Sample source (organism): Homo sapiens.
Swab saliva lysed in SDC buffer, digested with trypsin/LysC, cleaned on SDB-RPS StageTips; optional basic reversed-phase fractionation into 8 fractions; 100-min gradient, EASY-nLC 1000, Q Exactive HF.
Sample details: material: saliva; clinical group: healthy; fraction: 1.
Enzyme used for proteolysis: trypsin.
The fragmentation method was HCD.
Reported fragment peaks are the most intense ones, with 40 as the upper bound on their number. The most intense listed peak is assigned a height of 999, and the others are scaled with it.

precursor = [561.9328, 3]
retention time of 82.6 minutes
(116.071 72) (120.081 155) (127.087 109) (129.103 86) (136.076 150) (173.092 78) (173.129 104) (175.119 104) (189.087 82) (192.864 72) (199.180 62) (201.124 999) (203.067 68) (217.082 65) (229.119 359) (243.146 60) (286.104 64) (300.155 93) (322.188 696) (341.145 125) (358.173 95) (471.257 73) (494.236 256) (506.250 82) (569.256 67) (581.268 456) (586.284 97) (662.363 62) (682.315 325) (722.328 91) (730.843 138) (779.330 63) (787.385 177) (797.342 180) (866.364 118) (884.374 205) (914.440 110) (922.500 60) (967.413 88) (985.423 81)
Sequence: [Carbamyl]-DLAKDITSDTSGDFR, 85% / DLAK[Carbamyl]DITSDTSGDFR, 15%
Same sequence; the site is what is uncertain.
Monoisotopic mass: 1682.7748 Da
Share of listed intensity explained: 71%
Backbone bonds with an ion: 10 of 14
Protein: Annexin A1 (ANXA1, P04083)
Location: 163-177
Observed mass: 1682.777 Da
Order not shown by the fragments: D1-K4, G12-D13
What each peak is for the first candidate:
(116.071 72)[?] (120.081 155)[immonium F] (127.087 109)[?] (129.103 86)[?] (136.076 150)[?] (173.092 78)[?] (173.129 104)[?] (175.119 104)[y1] (189.087 82)[int(TS)] (192.864 72)[?] (199.180 62)[?] (201.124 999)[int(DI-CO)] (203.067 68)[int(SD)] (217.082 65)[int(DT)] (229.119 359)[int(DI)] (243.146 60)[?] (286.104 64)[?] (300.155 93)[?] (322.188 696)[y2] (341.145 125)[?] (358.173 95)[?] (471.257 73)[b4] (494.236 256)[y4] (506.250 82)[?] (569.256 67)[b5-NH3] (581.268 456)[y5] (586.284 97)[b5] (662.363 62)[?] (682.315 325)[y6] (722.328 91)[?] (730.843 138)[?] (779.330 63)[y7-H2O] (787.385 177)[?] (797.342 180)[y7] (866.364 118)[y8-H2O] (884.374 205)[y8] (914.440 110)[?] (922.500 60)[?] (967.413 88)[y9-H2O] (985.423 81)[y9]